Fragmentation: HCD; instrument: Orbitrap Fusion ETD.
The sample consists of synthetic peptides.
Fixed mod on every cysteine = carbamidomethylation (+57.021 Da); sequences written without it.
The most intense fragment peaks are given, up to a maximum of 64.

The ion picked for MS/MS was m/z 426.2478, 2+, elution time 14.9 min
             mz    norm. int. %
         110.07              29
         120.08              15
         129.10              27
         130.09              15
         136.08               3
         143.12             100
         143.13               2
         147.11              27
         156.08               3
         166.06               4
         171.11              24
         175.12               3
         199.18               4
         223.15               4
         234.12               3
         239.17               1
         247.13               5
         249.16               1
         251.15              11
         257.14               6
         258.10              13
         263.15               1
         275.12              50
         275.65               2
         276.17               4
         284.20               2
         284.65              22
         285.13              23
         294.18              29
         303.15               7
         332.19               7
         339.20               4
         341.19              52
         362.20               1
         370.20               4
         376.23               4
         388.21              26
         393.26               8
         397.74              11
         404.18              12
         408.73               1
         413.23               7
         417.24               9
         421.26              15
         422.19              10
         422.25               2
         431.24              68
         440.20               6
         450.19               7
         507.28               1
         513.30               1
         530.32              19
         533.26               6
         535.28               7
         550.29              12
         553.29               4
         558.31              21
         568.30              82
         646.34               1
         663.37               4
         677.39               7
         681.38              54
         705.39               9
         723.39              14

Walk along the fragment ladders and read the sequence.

The precursor, m/z 426.2478 with charge state 2+, has neutral mass 850.481 Da.

y series read C-terminus first; origin at water plus a proton (19.018):
y1 147.11: +128.09 = K
y2 294.18: +147.07 = F
y3 431.24: +137.06 = H
y4 568.30: +137.06 = H
y5 681.38: +113.08 = L/I
Last y ion to MH+: 170.11 = possibly A + V, or G + L/I (order not shown)

b-ion series, N-terminus onward, starting at 1.007 (a proton):
b2 171.11: +170.10 = possibly A + V, or G + L/I (order not shown)
b3 284.20: +113.09 = L/I
b4 421.26: +137.06 = H
b5 558.31: +137.05 = H
b6 705.39: +147.08 = F
From the final b ion to the full peptide (MH+, water subtracted): 128.09 = K

Sequence with mass gaps: (170.10 Da)LHHFK. Read L as L or I.

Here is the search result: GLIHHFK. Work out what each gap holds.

- GL: calculated 170.106, observed 170.10
Whole peptide: calculated 850.481 Da, measured 850.481.

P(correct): 0.99
Assigned peaks:
147.11,y1
294.18,y2
431.24,y3
568.30,y4
284.65,y4^2
681.38,y5
341.19,y5^2
397.74,y6^2
171.11,b2
284.20,b3
421.26,b4
558.31,b5
705.39,b6
129.10,y1-H2O
130.09,y1-NH3
276.17,y2-H2O
413.23,y3-H2O
550.29,y4-H2O
143.12,a2
393.26,a4
530.32,a5
677.39,a6
417.24,prec-H2O^2
223.15,int. IH-CO
247.13,int. HH-CO
251.15,int. IH
257.14,int. HF-CO
275.12,int. HH
285.13,int. HF
388.21,int. IHH
422.19,int. HHF
535.28,int. IHHF
110.07,H immonium
120.08,F immonium
422.25,b4+i